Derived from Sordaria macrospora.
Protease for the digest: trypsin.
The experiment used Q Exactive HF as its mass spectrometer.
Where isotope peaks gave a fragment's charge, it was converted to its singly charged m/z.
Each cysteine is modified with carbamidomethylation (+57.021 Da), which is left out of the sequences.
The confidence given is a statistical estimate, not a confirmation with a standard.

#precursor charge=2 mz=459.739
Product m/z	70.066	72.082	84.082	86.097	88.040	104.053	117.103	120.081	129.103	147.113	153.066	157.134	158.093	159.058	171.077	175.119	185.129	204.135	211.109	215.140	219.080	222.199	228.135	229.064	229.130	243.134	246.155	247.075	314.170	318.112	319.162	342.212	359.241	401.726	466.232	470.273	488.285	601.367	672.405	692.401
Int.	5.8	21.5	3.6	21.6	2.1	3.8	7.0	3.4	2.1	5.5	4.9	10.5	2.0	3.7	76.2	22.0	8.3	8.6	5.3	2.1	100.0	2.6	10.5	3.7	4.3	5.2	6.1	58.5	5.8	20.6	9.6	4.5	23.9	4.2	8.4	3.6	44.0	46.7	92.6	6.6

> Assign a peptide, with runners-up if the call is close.
DMALELAR (confidence 0.99)

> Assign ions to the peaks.
86.097 → imm L/I
88.040 → a1
104.053 → imm M
157.134 → int AL-CO
158.093 → y1-NH3
175.119 → y1
185.129 → int AL
215.140 → int LE-CO
219.080 → a2
229.064 → b2-H2O
229.130 → y2-NH3
243.134 → int LE
246.155 → y2
247.075 → b2
314.170 → int ALE
318.112 → b3
342.212 → y3-NH3
359.241 → y3
470.273 → y4-H2O
488.285 → y4
601.367 → y5
672.405 → y6

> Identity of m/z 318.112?
The peak at m/z 318.112 is the ion b3, which here means the first 3 residues (DMA), charge 1+.

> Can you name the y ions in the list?
y1, y2, y3, y4, y5 and y6.